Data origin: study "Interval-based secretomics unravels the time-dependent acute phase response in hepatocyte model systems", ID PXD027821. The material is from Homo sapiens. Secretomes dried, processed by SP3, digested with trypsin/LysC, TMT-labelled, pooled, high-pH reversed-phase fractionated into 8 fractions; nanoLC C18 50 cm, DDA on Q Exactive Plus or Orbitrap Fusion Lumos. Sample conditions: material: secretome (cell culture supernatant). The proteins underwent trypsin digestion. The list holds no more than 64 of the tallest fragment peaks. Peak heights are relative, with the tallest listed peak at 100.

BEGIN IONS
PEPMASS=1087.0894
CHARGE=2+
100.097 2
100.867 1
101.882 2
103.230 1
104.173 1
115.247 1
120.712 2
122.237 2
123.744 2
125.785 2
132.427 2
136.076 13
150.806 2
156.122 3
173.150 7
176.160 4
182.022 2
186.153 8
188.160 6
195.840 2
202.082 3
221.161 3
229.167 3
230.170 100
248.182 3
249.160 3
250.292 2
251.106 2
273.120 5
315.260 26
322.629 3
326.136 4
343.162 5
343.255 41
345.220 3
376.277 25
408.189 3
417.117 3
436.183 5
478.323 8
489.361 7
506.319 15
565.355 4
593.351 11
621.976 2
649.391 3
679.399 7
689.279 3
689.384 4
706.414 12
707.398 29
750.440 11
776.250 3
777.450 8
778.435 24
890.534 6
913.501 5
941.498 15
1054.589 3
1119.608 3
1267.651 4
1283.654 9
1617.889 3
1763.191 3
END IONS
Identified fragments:
mz,ion
376.277,y1+ +K(tmt)
489.361,y2+ +I
649.391,y3+ +C(cam)
706.414,y4+ +G
777.450,y5+ +A
890.534,y6+ +L
1119.608,y8+ +ND
343.255,b1+ +(tmt)-L
506.319,b2+ +Y
593.351,b3+ +S
707.398,b4+ +N
778.435,b5+ +A
941.498,b6+ +Y
1054.589,b7+ +L
1283.654,b9+ +ND
689.384,b4-H2O+
315.260,a1+
478.323,a2+
565.355,a3+
679.399,a4+
750.440,a5+
913.501,a6+
202.082,internal SN
273.120,internal SNA
343.162,internal LND
436.183,internal YSNA
136.076,imm. Y
230.170,cleaved tag
Putative IDs:
  (tmt)-LYSNAYLNDLAGC(cam)IK(tmt), almost certain
PTMs: a TMT 6/10/11-plex tag on the N-terminus, carbamidomethylation on C13 and a TMT 6/10/11-plex tag on K15
Chemical formula: C92[13C]8H159N21[15N]2O28S
Cleavages seen: 13 of 14
Protein: Aldehyde dehydrogenase 1A1 (ALDH1A1, P00352)